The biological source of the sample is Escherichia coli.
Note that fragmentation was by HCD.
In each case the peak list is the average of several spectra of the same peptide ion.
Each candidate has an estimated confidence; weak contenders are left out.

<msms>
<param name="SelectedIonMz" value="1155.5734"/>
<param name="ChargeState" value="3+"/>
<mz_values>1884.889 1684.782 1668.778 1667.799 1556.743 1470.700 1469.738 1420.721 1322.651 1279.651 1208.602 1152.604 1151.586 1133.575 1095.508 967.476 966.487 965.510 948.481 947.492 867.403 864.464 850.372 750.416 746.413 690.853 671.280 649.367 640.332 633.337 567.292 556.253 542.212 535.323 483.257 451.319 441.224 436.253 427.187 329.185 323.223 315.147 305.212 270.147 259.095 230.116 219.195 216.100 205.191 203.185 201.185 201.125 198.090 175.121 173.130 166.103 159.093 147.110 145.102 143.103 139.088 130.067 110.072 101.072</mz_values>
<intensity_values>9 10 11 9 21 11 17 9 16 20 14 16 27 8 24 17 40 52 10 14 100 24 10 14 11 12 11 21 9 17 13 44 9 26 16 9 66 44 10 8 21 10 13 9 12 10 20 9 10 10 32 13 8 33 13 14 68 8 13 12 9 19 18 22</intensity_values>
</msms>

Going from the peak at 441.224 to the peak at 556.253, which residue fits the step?
The observed gap, 115.029, agrees with the residue mass of aspartate (D), 115.027.

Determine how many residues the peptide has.
Number of residues: 27.

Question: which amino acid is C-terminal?
Arginine, symbol R.

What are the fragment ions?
[(175.12, "y1+ +R"), (441.22, "y3+ +HE"), (556.25, "y4+ +D"), (671.28, "y5+ +D"), (867.40, "y7+ +PV"), (966.49, "y8+ +V"), (1095.51, "y9+ +E"), (1208.60, "y10+ +L"), (1322.65, "y11+ +N"), (1469.74, "y12+ +F"), (1556.74, "y13+ +S"), (1684.78, "y14+ +Q"), (1884.89, "y16+ +SL"), (436.25, "b1+ +(itraq8)-M"), (535.32, "b2+ +V"), (649.37, "b3+ +N"), (750.42, "b4+ +T"), (864.46, "b5+ +N"), (965.51, "b6+ +T"), (1151.59, "b7+ +W"), (1279.65, "b8+ +Q"), (850.37, "y7-NH3+"), (947.49, "b6-H2O+"), (948.48, "b6-NH3+"), (1133.58, "b7-H2O+"), (173.13, "int. SL-CO"), (198.09, "int. NT-H2O"), (201.13, "int. SL"), (216.10, "int. NT"), (230.12, "int. QT"), (315.15, "int. WQ"), (329.19, "int. SLQ"), (427.19, "int. PVDD"), (101.07, "Imm-Q"), (110.07, "Imm-H"), (159.09, "Imm-W"), (305.21, "cleaved tag"), (967.48, "y8+ M+1"), (1152.60, "b7+ M+1")]

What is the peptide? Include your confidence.
(itraq8)-MVNTNTWQTSLSLQSFNLEVPVDDHER (confidence 99%)

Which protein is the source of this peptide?
Phosphate acetyltransferase (pta, P0A9M8), residues 331 to 357.

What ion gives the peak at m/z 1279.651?
m/z 1279.651 is identified as b8+, representing the first 8 residues (MVNTNTWQ), charge 1+.